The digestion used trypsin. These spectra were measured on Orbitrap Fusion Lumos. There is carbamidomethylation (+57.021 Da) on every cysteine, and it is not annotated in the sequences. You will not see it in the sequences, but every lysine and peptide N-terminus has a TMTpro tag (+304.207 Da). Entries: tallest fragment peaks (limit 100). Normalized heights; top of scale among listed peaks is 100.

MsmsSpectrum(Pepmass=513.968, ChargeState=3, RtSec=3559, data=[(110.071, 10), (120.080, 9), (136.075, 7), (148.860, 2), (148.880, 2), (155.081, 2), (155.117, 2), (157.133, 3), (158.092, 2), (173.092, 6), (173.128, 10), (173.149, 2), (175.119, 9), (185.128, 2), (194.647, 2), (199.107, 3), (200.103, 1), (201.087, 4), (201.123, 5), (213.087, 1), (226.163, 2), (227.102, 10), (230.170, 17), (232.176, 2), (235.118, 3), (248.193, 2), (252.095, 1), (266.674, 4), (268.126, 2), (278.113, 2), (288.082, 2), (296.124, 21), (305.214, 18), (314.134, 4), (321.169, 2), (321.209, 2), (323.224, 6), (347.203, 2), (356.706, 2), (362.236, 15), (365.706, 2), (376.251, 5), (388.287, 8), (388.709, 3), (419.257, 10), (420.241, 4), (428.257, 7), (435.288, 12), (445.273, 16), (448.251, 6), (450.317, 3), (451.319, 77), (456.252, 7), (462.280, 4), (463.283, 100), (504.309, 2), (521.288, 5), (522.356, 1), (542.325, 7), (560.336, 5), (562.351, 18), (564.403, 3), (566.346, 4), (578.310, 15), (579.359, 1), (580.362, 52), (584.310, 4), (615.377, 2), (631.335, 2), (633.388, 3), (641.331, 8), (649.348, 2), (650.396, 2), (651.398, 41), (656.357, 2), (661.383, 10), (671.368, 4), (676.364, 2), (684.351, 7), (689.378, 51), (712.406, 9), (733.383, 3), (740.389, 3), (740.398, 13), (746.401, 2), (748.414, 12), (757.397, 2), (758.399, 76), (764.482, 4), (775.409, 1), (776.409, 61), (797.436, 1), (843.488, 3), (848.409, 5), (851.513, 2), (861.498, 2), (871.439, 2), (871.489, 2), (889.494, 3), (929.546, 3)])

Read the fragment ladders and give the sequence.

Taking the precursor at m/z 513.968 with its charge of 3+, we get a neutral mass of 1538.882 Da.

From a start of water plus a proton (19.018), the y ions read from the C-terminal end:
y1 451.319: +432.301 = K(+304.21)
y2 580.362: +129.043 = E
y3 651.398: +71.036 = A
y4 764.482: +113.084 = L/I
y5 851.513: +87.031 = S
From: last y ion; to: whole peptide (MH+); difference: 688.38 = a gap (residues unknown)

b ladder (N-terminus first), start = proton (1.007):
b1 362.236: +361.229 = G with the terminal +304.21
b2 463.283: +101.047 = T
b3 560.336: +97.053 = P
b4 689.378: +129.042 = E
b5 776.409: +87.031 = S
b6 889.494: +113.085 = L/I
From: last b ion; to: whole peptide (MH+ - H2O); difference: 632.38 = a gap (residues unknown)

The peptide comes out as GTPESLAEK, calculated mass 1538.880 Da. The masses do not tell L from I, so that choice is not read from the ladders.

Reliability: 99%
Fragment ions: 451.319 = y1; 226.163 = y1++; 580.362 = y2; 651.398 = y3; 764.482 = y4; 851.513 = y5; 362.236 = b1; 463.283 = b2; 560.336 = b3; 689.378 = b4; 776.409 = b5; 889.494 = b6; 562.351 = y2-H2O; 633.388 = y3-H2O; 445.273 = b2-H2O; 542.325 = b3-H2O; 671.368 = b4-H2O; 758.399 = b5-H2O; 871.489 = b6-H2O; 435.288 = a2; 661.383 = a4; 748.414 = a5; 861.498 = a6; 157.133 = int. LA-CO; 173.092 = int. AE-CO; 173.128 = int. SL-CO; 185.128 = int. LA; 199.107 = int. TP; 201.087 = int. AE; 201.123 = int. SL; 227.102 = int. PE; 296.124 = int. PES-H2O; 314.134 = int. PES; 305.214 = intact tag